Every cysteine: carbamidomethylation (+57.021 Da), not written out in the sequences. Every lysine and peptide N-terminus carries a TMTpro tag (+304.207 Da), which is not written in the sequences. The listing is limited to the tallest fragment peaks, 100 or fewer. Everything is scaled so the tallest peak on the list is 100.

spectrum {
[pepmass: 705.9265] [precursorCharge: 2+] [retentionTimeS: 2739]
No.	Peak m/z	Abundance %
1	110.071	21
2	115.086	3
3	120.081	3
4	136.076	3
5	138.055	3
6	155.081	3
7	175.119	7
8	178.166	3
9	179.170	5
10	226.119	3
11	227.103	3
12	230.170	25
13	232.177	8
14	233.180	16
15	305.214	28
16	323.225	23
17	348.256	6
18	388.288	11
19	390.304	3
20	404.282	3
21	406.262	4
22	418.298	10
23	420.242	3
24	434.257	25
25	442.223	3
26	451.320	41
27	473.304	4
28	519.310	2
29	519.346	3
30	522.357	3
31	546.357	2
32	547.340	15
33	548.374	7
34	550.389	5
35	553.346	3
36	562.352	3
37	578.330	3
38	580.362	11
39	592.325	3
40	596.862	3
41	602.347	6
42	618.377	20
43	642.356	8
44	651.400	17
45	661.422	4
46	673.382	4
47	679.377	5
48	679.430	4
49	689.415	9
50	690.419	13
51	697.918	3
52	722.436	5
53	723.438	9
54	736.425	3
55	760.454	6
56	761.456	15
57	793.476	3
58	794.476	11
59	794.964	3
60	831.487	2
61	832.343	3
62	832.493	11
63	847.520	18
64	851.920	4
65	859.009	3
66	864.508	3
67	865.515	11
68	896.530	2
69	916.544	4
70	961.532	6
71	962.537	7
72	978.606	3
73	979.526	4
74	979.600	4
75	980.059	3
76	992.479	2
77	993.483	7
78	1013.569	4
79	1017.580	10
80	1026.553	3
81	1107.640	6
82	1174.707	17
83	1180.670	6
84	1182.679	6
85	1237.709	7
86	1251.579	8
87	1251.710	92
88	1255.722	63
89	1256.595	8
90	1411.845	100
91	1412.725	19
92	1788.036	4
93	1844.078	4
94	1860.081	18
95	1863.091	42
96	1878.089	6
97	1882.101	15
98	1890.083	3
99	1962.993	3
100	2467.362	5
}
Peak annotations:
ion	m/z
y1	451.320
y2	580.362
y3	651.400
y4	722.436
y5	793.476
y6	864.508
b1	434.257
b2	547.340
b3	618.377
b4	689.415
b5	760.454
b6	831.487
y2-H2O	562.352
a1	406.262
a2	519.346
a4	661.422
intact tag	305.214
Candidates: {"ELAAAAEK": 0.99}
Elemental formula: C50[13C]14H109N11[15N]4O19 | Calculated mass: 1409.8375 Da | Mass error: +0.7 ppm | Intensity explained: 19% | Bond coverage: 7 of 7 | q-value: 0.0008 | Precursor neutral mass: 1409.838 Da | Stretches of unproven order: none

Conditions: Taxon: Rattus norvegicus. Sample details: material: hippocampus; time: aged (70 weeks old at start); tmt mix: ethanol gavage and water gavage rats; fraction: 22. Digested with trypsin. Instrument = Q Exactive HF.